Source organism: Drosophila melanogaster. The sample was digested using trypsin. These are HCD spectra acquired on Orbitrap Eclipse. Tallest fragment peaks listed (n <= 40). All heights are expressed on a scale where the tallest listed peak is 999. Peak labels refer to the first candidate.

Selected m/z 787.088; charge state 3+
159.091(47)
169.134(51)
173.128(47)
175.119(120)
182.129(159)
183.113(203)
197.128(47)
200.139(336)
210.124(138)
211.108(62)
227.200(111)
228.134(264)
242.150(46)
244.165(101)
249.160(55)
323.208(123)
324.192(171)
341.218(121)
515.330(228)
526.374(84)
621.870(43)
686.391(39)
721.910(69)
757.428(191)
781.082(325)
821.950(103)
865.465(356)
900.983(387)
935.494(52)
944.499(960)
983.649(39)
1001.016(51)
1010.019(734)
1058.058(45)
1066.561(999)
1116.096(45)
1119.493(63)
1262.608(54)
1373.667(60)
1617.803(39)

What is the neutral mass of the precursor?
Subtract 1.00728 from the m/z and multiply the result by 3: 2358.242 Da.

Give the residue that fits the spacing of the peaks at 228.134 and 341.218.
gap=113.084; residue=leucine or isoleucine (L/I); residue mass=113.084

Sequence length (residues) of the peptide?
A total of 21 residues.

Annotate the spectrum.
175.12 -> y1; 200.14 -> a2; 210.12 -> b2-H2O; 211.11 -> b2-NH3; 228.13 -> b2; 323.21 -> b3-H2O; 324.19 -> b3-NH3; 341.22 -> b3; 515.33 -> y4; 621.87 -> y10++; 686.39 -> y11++; 721.91 -> y12++; 757.43 -> y13++; 781.08 -> precursor-H2O+++; 821.95 -> y14++; 900.98 -> y16++; 935.49 -> y17-H2O++; 944.50 -> y17++; 1001.02 -> y18-H2O++; 1010.02 -> y18++; 1058.06 -> y19-NH3++; 1066.56 -> y19++; 1116.10 -> y20++

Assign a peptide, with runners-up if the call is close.
QVLMSASEAAEMILRVDNIIR [very high]

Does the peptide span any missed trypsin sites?
Yes: after R15 (1 in all).

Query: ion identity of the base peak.
The ion y19++ accounts for m/z 1066.561: the last 19 residues (LMSASEAAEMILRVDNIIR), charge 2+.

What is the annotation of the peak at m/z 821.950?
For m/z 821.950, the assignment is y14++: the last 14 residues (EAAEMILRVDNIIR), charge 2+.

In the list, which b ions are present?
b2 and b3.